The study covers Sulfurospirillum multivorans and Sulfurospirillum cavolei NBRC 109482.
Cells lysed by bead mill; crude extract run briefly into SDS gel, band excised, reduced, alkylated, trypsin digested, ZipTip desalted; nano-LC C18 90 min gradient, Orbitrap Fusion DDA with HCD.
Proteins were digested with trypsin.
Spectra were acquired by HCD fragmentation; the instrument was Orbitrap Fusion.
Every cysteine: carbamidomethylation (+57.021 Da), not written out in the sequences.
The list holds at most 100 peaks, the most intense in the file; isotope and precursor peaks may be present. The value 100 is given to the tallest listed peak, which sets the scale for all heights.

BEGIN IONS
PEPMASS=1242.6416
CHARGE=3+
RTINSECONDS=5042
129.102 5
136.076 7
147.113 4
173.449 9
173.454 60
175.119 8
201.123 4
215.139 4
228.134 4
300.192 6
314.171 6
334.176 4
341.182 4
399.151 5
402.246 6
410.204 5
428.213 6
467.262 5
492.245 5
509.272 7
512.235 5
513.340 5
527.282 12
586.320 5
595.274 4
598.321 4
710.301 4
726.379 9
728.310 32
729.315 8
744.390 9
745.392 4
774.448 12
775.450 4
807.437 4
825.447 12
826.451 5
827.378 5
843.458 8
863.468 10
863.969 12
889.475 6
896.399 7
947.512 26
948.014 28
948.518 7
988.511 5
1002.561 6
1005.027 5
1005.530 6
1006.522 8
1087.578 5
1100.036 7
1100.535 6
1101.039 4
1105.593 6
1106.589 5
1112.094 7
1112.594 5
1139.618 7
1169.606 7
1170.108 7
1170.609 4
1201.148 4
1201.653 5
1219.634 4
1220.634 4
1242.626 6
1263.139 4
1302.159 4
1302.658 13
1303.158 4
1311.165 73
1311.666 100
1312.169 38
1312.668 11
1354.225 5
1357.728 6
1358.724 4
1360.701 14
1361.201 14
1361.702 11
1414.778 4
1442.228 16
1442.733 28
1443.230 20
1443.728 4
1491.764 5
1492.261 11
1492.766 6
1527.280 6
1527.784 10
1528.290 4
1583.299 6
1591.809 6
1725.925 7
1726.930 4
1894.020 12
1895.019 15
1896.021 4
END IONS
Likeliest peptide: GSITSVQAVYVPADDLTDPAPATVFAHLDATTVLNR
Est. probability: 99%
Competing matches: n/a
Calculated monoisotopic mass: 3724.8948 Da; Bonds covered: 17 of 35; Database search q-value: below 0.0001; From protein: ATP synthase subunit beta (atpD, A0AA86AK08); Protein positions: 292-327; Measured neutral mass: 3724.903 Da; Stretches of unproven order: G1-Q7, P12-D14, L16-T17, P19-A20, P21-V24, F25-A26, A30-V33, L34-N35
Assigned peaks: 136.08: imm(Y), 175.12: y1, 201.12: int. SI, 215.14: int. IT, 228.13: int. VQ, 334.18: int. AVY, 341.18: b4-H2O, 399.15: int. PADD, 402.25: y3, 428.21: b5-H2O, 512.24: int. PADDL, 527.28: b6-H2O, 726.38: b8-H2O, 744.39: b8, 745.39: b8+i, 774.45: y7, 775.45: y7+i, 825.45: b9-H2O, 826.45: b9-H2O+i, 843.46: b9, 863.47: y16²⁺, 863.97: y16²⁺+i, 889.48: y8, 947.51: y18²⁺, 948.01: y18²⁺+i, 948.52: y18²⁺+2i, 988.51: b10-H2O, 1002.56: y9, 1005.03: y19²⁺, 1005.53: y19²⁺+i, 1006.52: b10, 1087.58: b11-H2O, 1105.59: b11, 1106.59: b11+i, 1112.09: y21²⁺, 1112.59: y21²⁺+i, 1139.62: y10, 1169.61: y22²⁺, 1170.11: y22²⁺+i, 1170.61: y22²⁺+2i, 1302.16: y25-H2O²⁺, 1302.66: y25-NH3²⁺, 1303.16: y25-NH3²⁺+i, 1311.17: y25²⁺, 1311.67: y25²⁺+i, 1312.17: y25²⁺+2i, 1312.67: y25²⁺+3i, 1357.73: y12, 1358.72: y12+i, 1360.70: y26²⁺, 1361.20: y26²⁺+i, 1361.70: y26²⁺+2i, 1442.23: y27²⁺, 1442.73: y27²⁺+i, 1443.23: y27²⁺+2i, 1443.73: y27²⁺+3i, 1491.76: y28²⁺, 1492.26: y28²⁺+i, 1492.77: y28²⁺+2i, 1527.28: y29²⁺, 1527.78: y29²⁺+i, 1528.29: y29²⁺+2i, 1725.93: y16, 1726.93: y16+i, 1894.02: y18, 1895.02: y18+i, 1896.02: y18+2i